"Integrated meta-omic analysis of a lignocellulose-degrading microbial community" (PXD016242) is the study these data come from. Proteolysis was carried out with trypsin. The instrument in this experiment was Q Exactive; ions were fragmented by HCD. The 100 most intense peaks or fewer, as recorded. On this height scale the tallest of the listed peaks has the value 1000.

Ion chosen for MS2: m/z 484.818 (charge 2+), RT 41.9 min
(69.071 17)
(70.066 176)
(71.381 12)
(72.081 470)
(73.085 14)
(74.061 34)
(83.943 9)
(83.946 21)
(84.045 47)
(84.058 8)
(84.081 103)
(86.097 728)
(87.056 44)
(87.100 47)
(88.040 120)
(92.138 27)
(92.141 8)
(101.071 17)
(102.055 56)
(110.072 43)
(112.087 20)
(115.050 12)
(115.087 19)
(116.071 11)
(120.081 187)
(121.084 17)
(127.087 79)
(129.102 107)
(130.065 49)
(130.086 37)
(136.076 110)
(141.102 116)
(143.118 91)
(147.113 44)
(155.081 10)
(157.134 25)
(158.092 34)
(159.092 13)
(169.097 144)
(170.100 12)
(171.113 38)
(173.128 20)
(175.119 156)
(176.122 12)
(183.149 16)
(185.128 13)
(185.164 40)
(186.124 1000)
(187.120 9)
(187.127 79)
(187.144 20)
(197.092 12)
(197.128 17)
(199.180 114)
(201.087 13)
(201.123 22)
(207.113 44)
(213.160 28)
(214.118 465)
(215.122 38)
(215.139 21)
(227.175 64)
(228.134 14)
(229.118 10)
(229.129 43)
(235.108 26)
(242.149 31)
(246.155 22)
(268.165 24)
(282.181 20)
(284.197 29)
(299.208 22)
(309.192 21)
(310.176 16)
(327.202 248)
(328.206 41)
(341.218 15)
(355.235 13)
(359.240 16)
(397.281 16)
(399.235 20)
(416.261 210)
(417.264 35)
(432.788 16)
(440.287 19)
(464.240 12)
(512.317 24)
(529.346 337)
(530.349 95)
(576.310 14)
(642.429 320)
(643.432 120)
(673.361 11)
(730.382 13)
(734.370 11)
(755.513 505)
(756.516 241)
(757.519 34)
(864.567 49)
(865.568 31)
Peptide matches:
1. NVLILGLAR | confident
Formula: C44H81N13O11
Explained intensity: 74%
Residues the ladder does not order: N1-V2
Interpreted peaks: 186.124 (a2) | 86.097 (imm(L/I)) | 755.513 (y7) | 72.081 (imm(V)) | 214.118 (b2) | 529.346 (y5) | 642.429 (y6) | 327.202 (b3) | 756.516 (y7 isotope) | 416.261 (y4) | 175.119 (y1) | 643.432 (y6 isotope) | 199.180 (int. LI-CO) | 530.349 (y5 isotope) | 143.118 (int. LG-CO) | 187.127 (a2 isotope) | 227.175 (int. LI) | 87.100 (imm(L/I) isotope) | 87.056 (a1) | 229.129 (y2-NH3) | 328.206 (b3 isotope) | 185.164 (int. VL-CO) | 215.122 (b2 isotope) | 171.113 (int. LG) | 417.264 (y4 isotope) | 158.092 (y1-NH3) | 757.519 (y7 2nd isotope) | 242.149 (int. GLA) | 284.197 (int. ILG) | 213.160 (int. VL) | 157.134 (int. LA-CO) | 512.317 (y5-NH3) | 299.208 (a3) | 246.155 (y2) | 309.192 (b3-H2O) | 112.087 (imm(R-NH3)) | 399.235 (y4-NH3) | 440.287 (b4) | 397.281 (int. LILG) | 359.240 (y3) | 310.176 (b3-NH3) | 73.085 (imm(V) isotope) | 185.128 (int. LA) | 355.235 (int. LGLA) | 176.122 (y1 isotope) | 197.092 (b2-NH3)